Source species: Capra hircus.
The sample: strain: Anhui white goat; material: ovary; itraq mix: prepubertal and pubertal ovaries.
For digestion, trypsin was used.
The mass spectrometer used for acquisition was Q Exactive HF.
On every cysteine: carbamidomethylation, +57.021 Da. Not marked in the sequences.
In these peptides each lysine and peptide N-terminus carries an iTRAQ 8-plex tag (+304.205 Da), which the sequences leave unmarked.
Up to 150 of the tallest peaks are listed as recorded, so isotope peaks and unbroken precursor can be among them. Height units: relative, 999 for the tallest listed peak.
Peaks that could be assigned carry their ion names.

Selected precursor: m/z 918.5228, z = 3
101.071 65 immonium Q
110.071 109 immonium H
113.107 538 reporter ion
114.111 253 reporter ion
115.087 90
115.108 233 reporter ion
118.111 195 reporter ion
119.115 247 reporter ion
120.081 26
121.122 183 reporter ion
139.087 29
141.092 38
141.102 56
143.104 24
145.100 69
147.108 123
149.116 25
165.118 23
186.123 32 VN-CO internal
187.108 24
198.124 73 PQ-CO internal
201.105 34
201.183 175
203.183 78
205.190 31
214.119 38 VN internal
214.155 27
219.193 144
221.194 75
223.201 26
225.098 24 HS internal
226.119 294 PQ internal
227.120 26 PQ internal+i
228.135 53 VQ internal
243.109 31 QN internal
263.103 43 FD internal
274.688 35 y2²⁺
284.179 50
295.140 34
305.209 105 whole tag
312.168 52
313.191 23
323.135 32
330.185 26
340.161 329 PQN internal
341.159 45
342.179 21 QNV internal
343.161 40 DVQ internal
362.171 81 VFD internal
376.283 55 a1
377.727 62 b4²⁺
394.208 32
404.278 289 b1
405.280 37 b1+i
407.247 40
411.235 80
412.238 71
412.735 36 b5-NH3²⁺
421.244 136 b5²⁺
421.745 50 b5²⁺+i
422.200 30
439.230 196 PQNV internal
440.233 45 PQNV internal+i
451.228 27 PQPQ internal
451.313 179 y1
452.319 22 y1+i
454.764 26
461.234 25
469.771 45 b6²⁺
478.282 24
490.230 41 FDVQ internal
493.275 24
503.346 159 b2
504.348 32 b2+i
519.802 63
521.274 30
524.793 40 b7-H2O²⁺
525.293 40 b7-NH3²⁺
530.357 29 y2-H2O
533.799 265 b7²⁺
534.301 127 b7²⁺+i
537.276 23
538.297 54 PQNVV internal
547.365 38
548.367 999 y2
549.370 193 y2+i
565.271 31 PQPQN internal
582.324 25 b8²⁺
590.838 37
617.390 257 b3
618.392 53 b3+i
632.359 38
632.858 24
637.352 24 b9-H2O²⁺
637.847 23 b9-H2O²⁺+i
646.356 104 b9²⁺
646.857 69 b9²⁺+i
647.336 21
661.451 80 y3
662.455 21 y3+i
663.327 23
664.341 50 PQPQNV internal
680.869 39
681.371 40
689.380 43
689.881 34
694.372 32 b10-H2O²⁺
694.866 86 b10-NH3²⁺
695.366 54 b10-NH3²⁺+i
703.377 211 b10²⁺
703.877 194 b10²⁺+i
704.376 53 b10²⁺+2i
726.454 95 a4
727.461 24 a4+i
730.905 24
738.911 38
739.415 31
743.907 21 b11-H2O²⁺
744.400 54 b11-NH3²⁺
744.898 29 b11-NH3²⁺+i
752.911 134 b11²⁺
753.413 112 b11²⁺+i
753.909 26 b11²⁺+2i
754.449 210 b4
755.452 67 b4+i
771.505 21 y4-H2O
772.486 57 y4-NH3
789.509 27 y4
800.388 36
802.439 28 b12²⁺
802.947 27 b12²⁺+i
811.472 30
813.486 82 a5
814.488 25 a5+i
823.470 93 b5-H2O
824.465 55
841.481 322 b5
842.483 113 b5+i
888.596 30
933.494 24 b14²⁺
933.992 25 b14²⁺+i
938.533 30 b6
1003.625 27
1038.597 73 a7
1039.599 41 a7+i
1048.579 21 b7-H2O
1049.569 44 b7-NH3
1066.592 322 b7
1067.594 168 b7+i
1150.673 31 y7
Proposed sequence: VVNHSPQPQNVVFDVQIPK
ID confidence: firm
Calculated monoisotopic mass: 2752.5486 Da
Bond coverage: 17 of 18
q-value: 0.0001
Order taken from the database: F13-D14